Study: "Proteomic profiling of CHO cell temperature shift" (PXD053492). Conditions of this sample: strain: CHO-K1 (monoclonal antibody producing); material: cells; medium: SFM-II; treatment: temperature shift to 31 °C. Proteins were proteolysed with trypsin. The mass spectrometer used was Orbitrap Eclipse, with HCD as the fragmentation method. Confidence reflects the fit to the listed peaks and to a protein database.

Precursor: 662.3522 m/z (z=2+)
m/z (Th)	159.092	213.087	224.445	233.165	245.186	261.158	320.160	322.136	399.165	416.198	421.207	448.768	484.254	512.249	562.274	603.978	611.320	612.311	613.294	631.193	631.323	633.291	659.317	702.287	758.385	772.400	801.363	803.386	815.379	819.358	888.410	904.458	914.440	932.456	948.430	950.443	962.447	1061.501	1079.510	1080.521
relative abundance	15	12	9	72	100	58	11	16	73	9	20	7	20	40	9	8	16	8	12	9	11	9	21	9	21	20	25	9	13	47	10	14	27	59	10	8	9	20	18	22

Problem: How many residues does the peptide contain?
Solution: Residues: 11.

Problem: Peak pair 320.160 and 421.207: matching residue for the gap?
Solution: The spacing of 101.047 matches threonine (T), whose residue mass is 101.048.

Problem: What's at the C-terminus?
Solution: Leucine or isoleucine, symbol L/I.

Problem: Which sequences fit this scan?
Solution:
1) VGYTPDWIFLL, probability 99%

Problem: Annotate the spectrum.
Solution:
159.092 → immonium W
245.186 → y2
320.160 → b3
399.165 → internal-PDW
421.207 → b4
512.249 → internal-PDWI
633.291 → b6
659.317 → internal-PDWIF
772.400 → internal-PDWIFL
801.363 → b7-H2O
819.358 → b7
904.458 → a8
914.440 → b8-H2O
932.456 → b8
1061.501 → b9-H2O
1079.510 → b9
1080.521 → b9 isotope

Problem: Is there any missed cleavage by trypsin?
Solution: None were missed.

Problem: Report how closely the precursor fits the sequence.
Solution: Computed m/z 662.3528, giving -0.9 ppm error.